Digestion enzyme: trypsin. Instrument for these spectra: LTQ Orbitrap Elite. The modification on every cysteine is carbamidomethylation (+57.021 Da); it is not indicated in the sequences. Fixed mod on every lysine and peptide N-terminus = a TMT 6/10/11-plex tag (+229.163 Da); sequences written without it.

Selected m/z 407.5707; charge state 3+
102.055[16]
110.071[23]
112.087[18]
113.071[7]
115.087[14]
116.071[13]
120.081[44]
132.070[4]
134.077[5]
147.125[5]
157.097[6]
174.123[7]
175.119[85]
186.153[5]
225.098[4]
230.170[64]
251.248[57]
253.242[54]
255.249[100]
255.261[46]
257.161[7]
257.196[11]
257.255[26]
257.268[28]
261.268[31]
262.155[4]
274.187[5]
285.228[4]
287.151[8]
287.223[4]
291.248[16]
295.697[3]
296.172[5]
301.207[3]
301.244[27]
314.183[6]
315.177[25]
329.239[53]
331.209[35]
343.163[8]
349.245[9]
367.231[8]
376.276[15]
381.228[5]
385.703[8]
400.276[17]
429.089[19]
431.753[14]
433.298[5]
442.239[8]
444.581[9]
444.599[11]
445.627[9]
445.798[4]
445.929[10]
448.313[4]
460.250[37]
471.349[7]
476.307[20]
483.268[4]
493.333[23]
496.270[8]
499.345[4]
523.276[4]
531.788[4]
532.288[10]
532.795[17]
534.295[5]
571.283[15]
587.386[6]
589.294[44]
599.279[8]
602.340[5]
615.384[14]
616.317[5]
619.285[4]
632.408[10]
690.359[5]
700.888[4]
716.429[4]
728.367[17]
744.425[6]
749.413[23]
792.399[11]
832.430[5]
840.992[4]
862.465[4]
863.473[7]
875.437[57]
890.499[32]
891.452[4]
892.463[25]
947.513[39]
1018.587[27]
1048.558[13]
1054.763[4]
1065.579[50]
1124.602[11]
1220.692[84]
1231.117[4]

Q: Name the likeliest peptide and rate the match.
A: VFREEGVR, probability 99%

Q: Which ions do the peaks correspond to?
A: y1 175.12; y2 274.19; y3 331.21; y4 460.25; y5 589.29; y7 892.46; b1 329.24; b2 476.31; b3 632.41; b4 2+ 381.23; b5 890.50; b6 947.51; y2-NH3 257.16; y3-NH3 314.18; y4-H2O 442.24; y5-H2O 571.28; y6-NH3 728.37; y7-NH3 875.44; b3-NH3 615.38; b4-NH3 744.43; a1 301.24; a2 448.31; prec 1220.69; imm E 102.06; imm R-NH3 112.09; imm F 120.08; whole tag 230.17